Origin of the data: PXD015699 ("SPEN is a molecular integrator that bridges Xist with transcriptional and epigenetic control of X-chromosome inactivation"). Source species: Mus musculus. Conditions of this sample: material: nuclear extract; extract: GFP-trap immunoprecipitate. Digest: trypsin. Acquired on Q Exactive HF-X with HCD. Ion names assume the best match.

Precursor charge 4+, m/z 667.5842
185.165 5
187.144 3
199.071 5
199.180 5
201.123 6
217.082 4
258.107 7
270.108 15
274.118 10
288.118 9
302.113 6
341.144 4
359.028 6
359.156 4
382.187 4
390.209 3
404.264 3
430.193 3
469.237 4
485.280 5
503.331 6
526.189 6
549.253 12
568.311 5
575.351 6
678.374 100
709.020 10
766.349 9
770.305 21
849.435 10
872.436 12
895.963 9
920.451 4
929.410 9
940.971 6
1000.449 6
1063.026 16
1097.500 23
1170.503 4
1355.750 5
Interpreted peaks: y(5) at 575.35 | y(12) at 1355.75 | y(12)^2 at 678.37 | y(16)^2 at 872.44 | y(17)^2 +H at 940.97 | y(19)^2 +PF at 1063.03 | y(19)^3 at 709.02 | b(3) +AAD at 258.11 | b(4) +T at 359.16 | b(5) +A at 430.19 | b(4)-H2O at 341.14 | DT-H2O internal at 199.07 | SL internal at 201.12 | DT internal at 217.08 | ADT-H2O internal at 270.11 | ADT internal at 288.12 | PFH internal at 382.19
Call: AADTAIPFHSADDPPRPAFDSLLSR
Assignment confidence: highly likely
Alternative assignments: none
Formula: C118H179N33O38
Monoisotopic mass: 2666.3089 Da
Precursor mass error: -0.4 ppm
Source protein: Transcriptional adapter 2-alpha (Tada2a, Q8CHV6)
Species: Mus musculus
Precursor neutral mass: 2666.308 Da
Order not fixed by the main ion series: A1-D3, P7-F8, S10-D13, P14-D20, S21-R25